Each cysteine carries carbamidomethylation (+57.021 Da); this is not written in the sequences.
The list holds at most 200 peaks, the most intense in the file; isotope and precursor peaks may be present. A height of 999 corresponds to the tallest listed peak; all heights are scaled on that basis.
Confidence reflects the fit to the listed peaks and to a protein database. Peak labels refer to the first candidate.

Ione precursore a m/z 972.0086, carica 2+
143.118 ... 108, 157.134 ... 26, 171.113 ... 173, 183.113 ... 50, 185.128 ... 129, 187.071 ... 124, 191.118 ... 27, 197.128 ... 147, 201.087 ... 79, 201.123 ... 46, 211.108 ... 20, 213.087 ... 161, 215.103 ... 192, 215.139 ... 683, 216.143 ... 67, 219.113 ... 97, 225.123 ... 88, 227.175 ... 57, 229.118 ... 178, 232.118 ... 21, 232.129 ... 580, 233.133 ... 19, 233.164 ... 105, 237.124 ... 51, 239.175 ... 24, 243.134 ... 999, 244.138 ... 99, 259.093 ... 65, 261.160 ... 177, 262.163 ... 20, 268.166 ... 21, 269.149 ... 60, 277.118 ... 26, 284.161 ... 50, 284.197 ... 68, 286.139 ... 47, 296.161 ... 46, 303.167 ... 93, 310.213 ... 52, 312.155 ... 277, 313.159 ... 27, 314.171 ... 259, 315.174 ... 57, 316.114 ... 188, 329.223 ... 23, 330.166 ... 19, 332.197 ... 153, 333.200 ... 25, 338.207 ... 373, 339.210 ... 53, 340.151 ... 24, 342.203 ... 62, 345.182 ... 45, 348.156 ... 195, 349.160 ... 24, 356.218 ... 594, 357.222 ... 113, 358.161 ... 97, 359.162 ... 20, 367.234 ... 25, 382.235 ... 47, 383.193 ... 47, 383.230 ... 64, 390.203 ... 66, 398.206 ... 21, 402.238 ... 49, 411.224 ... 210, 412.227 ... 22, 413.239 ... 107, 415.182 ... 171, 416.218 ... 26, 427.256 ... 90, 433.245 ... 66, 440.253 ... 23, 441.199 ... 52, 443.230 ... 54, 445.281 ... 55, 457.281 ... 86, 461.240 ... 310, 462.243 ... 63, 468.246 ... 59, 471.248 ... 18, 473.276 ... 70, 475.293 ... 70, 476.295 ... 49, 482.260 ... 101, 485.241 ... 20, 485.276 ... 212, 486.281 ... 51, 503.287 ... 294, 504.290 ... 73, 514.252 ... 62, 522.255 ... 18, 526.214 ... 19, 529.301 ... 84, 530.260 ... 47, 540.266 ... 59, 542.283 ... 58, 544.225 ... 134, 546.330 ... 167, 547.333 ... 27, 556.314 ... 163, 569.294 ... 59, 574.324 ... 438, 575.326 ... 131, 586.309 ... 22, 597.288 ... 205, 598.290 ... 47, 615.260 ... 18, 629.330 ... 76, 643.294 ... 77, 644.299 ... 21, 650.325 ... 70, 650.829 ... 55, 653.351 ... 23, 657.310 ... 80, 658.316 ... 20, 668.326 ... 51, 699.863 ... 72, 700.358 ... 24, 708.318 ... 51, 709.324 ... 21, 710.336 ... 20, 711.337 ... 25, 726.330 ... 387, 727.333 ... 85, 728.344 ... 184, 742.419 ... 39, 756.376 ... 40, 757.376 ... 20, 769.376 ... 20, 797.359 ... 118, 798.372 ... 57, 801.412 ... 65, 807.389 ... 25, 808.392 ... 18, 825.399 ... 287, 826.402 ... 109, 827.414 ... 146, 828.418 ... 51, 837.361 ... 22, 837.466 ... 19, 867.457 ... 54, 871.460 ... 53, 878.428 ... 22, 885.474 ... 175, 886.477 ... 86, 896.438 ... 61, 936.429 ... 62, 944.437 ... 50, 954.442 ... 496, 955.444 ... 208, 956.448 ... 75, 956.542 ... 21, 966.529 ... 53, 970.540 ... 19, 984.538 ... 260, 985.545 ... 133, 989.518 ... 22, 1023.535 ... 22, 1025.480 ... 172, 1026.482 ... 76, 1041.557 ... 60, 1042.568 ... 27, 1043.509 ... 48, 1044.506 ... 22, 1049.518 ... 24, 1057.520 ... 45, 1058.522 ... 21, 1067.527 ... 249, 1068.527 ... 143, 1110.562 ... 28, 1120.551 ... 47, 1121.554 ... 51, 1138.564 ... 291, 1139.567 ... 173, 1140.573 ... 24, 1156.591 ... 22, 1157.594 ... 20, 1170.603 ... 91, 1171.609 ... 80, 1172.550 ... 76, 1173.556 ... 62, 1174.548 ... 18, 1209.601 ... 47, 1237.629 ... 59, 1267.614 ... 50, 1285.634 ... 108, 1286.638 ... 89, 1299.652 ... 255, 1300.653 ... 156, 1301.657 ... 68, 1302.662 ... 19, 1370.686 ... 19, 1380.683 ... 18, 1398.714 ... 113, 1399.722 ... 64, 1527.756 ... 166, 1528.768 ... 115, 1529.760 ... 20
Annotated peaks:
215.103 → y2-NH3
215.139 → a2
216.143 → a2 isotope
225.123 → b2-H2O
232.129 → y2
233.133 → y2 isotope
243.134 → b2
244.138 → b2 isotope
284.197 → int(LAV)
286.139 → y3-NH3
303.167 → y3
312.155 → int(PDV)
313.159 → int(PDV) isotope
314.171 → int(DVV)
315.174 → int(DVV) isotope
316.114 → int(GEE)
332.197 → int(LFA)
333.200 → int(LFA) isotope
338.207 → b3-H2O
339.210 → b3-H2O isotope
340.151 → int(EEV-H2O)
342.203 → int(VEL)
356.218 → b3
357.222 → b3 isotope
358.161 → int(EEV)
359.162 → int(EEV) isotope
383.193 → int(APDV)
411.224 → int(PDVV)
412.227 → int(PDVV) isotope
413.239 → int(VELA)
415.182 → int(VGEE)
445.281 → int(ILFA)
468.246 → int(PDVVG)
471.248 → int(EVEL)
475.293 → a4
485.276 → b4-H2O
486.281 → b4-H2O isotope
503.287 → b4
504.290 → b4 isotope
546.330 → a5
547.333 → a5 isotope
556.314 → b5-H2O
574.324 → b5
575.326 → b5 isotope
597.288 → int(PDVVGE)
598.290 → int(PDVVGE) isotope
756.376 → y7-NH3
757.376 → y7-NH3 isotope
867.457 → b8-H2O
885.474 → b8
886.477 → b8 isotope
956.542 → a9
966.529 → b9-H2O
984.538 → b9
985.545 → b9 isotope
1041.557 → b10
1042.568 → b10 isotope
1170.603 → b11
1171.609 → b11 isotope
1299.652 → b12
1300.653 → b12 isotope
1301.657 → b12 2nd isotope
1302.662 → b12 3rd isotope
1398.714 → b13
1399.722 → b13 isotope
1527.756 → b14
1528.768 → b14 isotope
1529.760 → b14 2nd isotope
Candidates:
1. EILFAPDVVGEEVELAVN (confidence 99%)
Mods: none; Molecular formula: C88H139N19O30; Calculated mass: 1941.9935 Da; Precursor error: +4.7 ppm; Cleavages seen: 13 of 17; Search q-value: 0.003; From protein: Phosphoglycerate kinase (pgk, B5Y8I0); Location: 88-105; Species: Coprothermobacter proteolyticus; Precursor neutral mass: 1942.003 Da; Stretches of unproven order: E1-I2, P6-V8, V17-N18

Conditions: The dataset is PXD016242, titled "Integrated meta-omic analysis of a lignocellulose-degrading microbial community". Sample conditions: organism: SEM1b microbial consortium (Ruminiclostridium thermocellum, Coprothermobacter proteolyticus, Methanothermobacter thermautotrophicus and others); material: cells from culture; medium: spruce cellulose medium; time: 38 h. The proteins were cleaved with trypsin. Precursors were fragmented using HCD; instrument: Q Exactive.